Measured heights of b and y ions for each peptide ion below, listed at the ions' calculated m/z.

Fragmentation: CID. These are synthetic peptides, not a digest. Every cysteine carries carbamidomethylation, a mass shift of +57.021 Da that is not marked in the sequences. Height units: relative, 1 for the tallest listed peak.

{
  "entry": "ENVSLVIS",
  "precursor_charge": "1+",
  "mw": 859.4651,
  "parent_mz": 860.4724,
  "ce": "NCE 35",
  "msms": [[755.430, 1.00, "b7"], [642.346, 0.72, "b6"], [543.277, 0.16, "b5"], [343.161, 0.02, "b3"], [518.318, 0.02, "y5"], [617.387, 0.01, "y6"]]
}

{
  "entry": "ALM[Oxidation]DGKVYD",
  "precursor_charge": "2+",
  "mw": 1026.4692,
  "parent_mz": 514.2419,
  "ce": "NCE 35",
  "msms": [[422.181, 1.00, "y7^2"], [696.320, 0.49, "y6"], [843.355, 0.49, "y7"], [731.376, 0.43, "b7"], [447.191, 0.33, "b4"], [297.108, 0.28, "y2"], [894.439, 0.25, "b8"], [478.723, 0.15, "y8^2"], [332.164, 0.14, "b3"], [581.293, 0.14, "y5"], [185.128, 0.10, "b2"], [632.307, 0.08, "b6"], [262.639, 0.06, "y4^2"], [504.212, 0.06, "b5"], [396.177, 0.04, "y3"], [524.271, 0.02, "y4"], [366.191, 0.01, "b7^2"]]
}

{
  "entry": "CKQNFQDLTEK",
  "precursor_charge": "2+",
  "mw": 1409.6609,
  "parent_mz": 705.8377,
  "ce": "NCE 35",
  "msms": [[994.484, 1.00, "y8"], [1122.543, 0.93, "y9"], [490.287, 0.80, "y4"], [921.388, 0.63, "b7"], [880.441, 0.47, "y7"], [605.314, 0.43, "y5"], [733.373, 0.37, "y6"], [377.203, 0.33, "y3"], [289.133, 0.30, "b2"], [417.191, 0.30, "b3"], [625.822, 0.27, "y10^2"], [678.303, 0.23, "b5"], [1034.472, 0.23, "b8"], [1264.563, 0.20, "b10"], [806.361, 0.13, "b6"], [1135.520, 0.13, "b9"], [276.155, 0.10, "y2"], [531.234, 0.10, "b4"], [497.746, 0.07, "y8^2"], [632.785, 0.03, "b10^2"]]
}

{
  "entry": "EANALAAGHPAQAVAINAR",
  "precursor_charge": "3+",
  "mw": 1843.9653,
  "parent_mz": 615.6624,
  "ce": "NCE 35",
  "msms": [[673.868, 1.00, "y14^2"], [638.349, 0.53, "y13^2"], [730.410, 0.43, "y15^2"], [602.831, 0.25, "y12^2"], [544.320, 0.19, "y5"], [822.950, 0.13, "y17^2"], [473.283, 0.12, "y4"], [686.852, 0.11, "b15^2"], [651.333, 0.10, "b14^2"], [499.251, 0.08, "b5"], [643.389, 0.08, "y6"], [765.929, 0.07, "y16^2"], [505.791, 0.05, "y10^2"], [574.320, 0.05, "y11^2"], [566.281, 0.04, "b12^2"], [570.288, 0.04, "b6"], [601.799, 0.04, "b13^2"], [714.426, 0.04, "y7"], [360.199, 0.03, "y3"], [386.167, 0.03, "b4"], [641.325, 0.02, "b7"], [743.394, 0.02, "b16^2"], [835.406, 0.02, "b9"], [1010.574, 0.02, "y10"], [315.130, 0.01, "b3"], [835.934, 0.01, "b18^2"], [842.484, 0.01, "y8"]]
}

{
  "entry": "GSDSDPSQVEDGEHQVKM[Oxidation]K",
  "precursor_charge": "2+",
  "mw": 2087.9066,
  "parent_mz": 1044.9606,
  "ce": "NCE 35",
  "msms": [[814.391, 1.00, "y14^2"], [972.493, 0.33, "y8"], [1117.428, 0.18, "b11"], [915.472, 0.15, "y7"], [1216.563, 0.07, "y10"], [1315.631, 0.06, "y11"], [774.290, 0.05, "b8"], [786.429, 0.05, "y6"], [873.358, 0.05, "b9"], [1087.520, 0.05, "y9"], [1002.401, 0.04, "b10"], [1667.678, 0.04, "b16"], [722.348, 0.03, "y12^2"], [971.908, 0.03, "b18^2"], [1440.551, 0.03, "b14"], [1568.609, 0.03, "b15"], [422.243, 0.02, "y3"], [521.312, 0.02, "y4"], [649.370, 0.02, "y5"], [871.904, 0.02, "y15^2"], [898.390, 0.02, "b17^2"], [1303.492, 0.02, "b13"], [1627.774, 0.02, "y14"], [1795.773, 0.02, "b17"]]
}

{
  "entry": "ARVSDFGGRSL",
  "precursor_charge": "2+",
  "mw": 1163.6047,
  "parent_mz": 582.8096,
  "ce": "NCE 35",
  "msms": [[529.273, 1.00, "b5"], [636.346, 0.90, "y6"], [473.746, 0.19, "b9^2"], [937.474, 0.11, "y9"], [838.405, 0.08, "y8"], [517.262, 0.07, "b10^2"], [489.278, 0.05, "y5"], [432.257, 0.04, "y4"], [733.363, 0.04, "b7"], [751.373, 0.04, "y7"], [790.384, 0.04, "b8"], [228.146, 0.03, "b2"], [676.341, 0.03, "b6"], [219.134, 0.02, "y2"], [547.291, 0.02, "y10^2"], [414.246, 0.01, "b4"]]
}